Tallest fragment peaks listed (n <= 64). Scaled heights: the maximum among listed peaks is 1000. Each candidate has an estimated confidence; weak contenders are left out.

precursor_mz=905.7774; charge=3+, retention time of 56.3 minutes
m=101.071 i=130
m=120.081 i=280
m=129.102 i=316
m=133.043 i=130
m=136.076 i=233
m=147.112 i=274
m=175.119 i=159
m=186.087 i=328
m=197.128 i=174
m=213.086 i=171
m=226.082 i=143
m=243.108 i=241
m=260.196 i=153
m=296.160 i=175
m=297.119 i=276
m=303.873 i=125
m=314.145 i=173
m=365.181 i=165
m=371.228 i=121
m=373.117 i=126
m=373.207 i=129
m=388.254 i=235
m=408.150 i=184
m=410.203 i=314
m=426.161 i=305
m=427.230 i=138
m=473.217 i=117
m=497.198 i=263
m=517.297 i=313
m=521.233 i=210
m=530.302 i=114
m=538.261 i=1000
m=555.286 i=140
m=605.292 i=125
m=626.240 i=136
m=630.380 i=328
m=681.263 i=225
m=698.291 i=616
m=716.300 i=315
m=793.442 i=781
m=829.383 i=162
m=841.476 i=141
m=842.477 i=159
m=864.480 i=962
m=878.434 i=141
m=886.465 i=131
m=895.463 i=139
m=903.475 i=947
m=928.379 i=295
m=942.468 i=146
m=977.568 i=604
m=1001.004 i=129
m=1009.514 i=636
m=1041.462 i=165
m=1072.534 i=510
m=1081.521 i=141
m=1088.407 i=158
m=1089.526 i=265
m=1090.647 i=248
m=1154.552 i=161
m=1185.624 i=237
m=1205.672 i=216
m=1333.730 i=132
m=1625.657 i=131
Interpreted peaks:
147.11 → y1 +K
260.20 → y2 +I
388.25 → y3 +Q
517.30 → y4 +E
630.38 → y5 +L
793.44 → y6 +Y
864.48 → y7 +A
977.57 → y8 +L
1090.65 → y9 +L
1205.67 → y10 +D
1333.73 → y11 +Q
903.48 → y15^2+
1009.51 → y17^2+ +PD
1089.53 → y18^2+ +C(cam)
296.16 → b3 +(pyro)-QIA
410.20 → b4 +N
538.26 → b5 +Q
698.29 → b6 +C(cam)
1625.66 → b14
129.10 → y1-H2O
371.23 → y3-NH3
1001.00 → y17-NH3^2+
521.23 → b5-NH3
681.26 → b6-NH3
197.13 → a2
186.09 → AN internal
213.09 → PD internal
243.11 → NQ internal
314.15 → ANQ internal
373.12 → C(cam)PD internal
427.23 → IANQ internal
473.22 → PSC(cam)K internal
716.30 → PSC(cam)KQD internal
101.07 → imm. Q
133.04 → imm. C(cam)
136.08 → imm. Y
Best match: (pyro)-QIANQC(cam)PDPSC(cam)KQDLLAYLEQIK
Confidence: firm, 99%
Modified residues: cyclisation to pyroglutamate on the N-terminus, carbamidomethylation on C6 and carbamidomethylation on C11; Monoisotopic mass: 2714.3044 Da; Share of listed intensity explained: 69%; Bonds covered: 16 of 22; Source protein: Catenin alpha-3 (CTNNA3, Q9UI47); Residues: 751-773; Organism: Homo sapiens; Observed mass: 2714.310 Da

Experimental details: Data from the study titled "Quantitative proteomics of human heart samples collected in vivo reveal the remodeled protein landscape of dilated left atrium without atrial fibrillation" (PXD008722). Source organism: Homo sapiens. Recorded for this sample: material: right atrium biopsy; clinical group: mitral valve regurgitation; fraction: 3. The protein sample was treated with trypsin for digestion. Fragmentation by HCD; spectra measured on Q Exactive.